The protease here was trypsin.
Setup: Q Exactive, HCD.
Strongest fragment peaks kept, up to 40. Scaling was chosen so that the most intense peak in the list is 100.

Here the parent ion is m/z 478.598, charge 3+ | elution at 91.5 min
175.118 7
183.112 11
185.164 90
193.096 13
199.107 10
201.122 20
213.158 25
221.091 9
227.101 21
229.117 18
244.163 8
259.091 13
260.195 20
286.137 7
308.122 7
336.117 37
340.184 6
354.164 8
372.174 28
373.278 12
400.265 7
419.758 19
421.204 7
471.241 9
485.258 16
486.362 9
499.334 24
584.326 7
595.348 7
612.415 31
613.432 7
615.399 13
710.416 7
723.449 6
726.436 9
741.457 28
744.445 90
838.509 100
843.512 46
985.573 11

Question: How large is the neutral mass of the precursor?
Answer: Multiplying (m/z − 1.00728) by 3 gives a neutral mass of 1432.772 Da.

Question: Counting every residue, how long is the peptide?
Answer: Residues: 12.

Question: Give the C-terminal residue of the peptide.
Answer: It is lysine (K).

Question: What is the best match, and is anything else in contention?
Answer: IDGYFPEIVRPK (very high)

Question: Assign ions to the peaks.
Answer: 201.12 a(2), 229.12 b(2), 244.16 y(2), 286.14 b(3), 336.12 int. DGY, 340.18 int. PEI, 400.27 y(3), 419.76 y(7)^2, 499.33 y(4), 595.35 int. PEIVR, 612.42 y(5), 723.45 y(6)-H2O, 741.46 y(6), 838.51 y(7), 985.57 y(8)

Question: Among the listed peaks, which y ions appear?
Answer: y2, y3, y4, y5, y6, y7 and y8.

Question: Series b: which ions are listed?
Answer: b2 and b3.